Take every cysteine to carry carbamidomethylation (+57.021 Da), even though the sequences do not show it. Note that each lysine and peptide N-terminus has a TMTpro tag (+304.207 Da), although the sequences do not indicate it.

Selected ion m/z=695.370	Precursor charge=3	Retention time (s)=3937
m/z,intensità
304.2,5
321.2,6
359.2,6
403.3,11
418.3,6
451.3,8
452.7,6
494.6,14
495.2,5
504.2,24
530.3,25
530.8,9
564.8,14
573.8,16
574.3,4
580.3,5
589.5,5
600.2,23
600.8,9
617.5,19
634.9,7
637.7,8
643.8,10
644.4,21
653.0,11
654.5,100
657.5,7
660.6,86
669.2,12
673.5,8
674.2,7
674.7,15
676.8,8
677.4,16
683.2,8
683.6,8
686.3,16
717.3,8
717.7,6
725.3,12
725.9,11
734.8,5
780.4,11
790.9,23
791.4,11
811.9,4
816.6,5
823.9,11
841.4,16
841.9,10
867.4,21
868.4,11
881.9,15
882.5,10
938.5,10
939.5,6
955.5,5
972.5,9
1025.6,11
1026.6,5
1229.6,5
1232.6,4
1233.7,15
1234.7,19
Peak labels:
mz,ion
304.2,y2
403.3,y3
504.2,y4
530.3,b8^2
564.8,b9-H2O^2
573.8,b9^2
617.5,y5
634.9,y12^2
653.0,b11^2
717.3,b4
725.3,b12-H2O^2
780.4,y6
790.9,b13^2
816.6,b5
841.4,b14^2
867.4,y7
868.4,y7+i
881.9,b15-H2O^2
938.5,y8
939.5,y8+i
955.5,b16^2
1025.6,y9
1026.6,y9+i
Likeliest peptide: NAVQVDGASASYLTVER (high, 99%)
Modifications: only the fixed ones
Elemental formula: C83[13C]7H147N23[15N]2O31
Matched intensity: 34%
Source protein: Alpha/beta hydrolase fold (KY5_7317c, A0A291QLL1)
Protein positions: 36-52
Organism: Streptomyces formicae
Order not fixed by the main ion series: N1-Q4, D6-A8

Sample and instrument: The sample under study is from Streptomyces formicae. Digestion: trypsin. Spectra were acquired by CID fragmentation; the instrument was Orbitrap Eclipse. The fragment scans are low resolution (about ±0.5 m/z).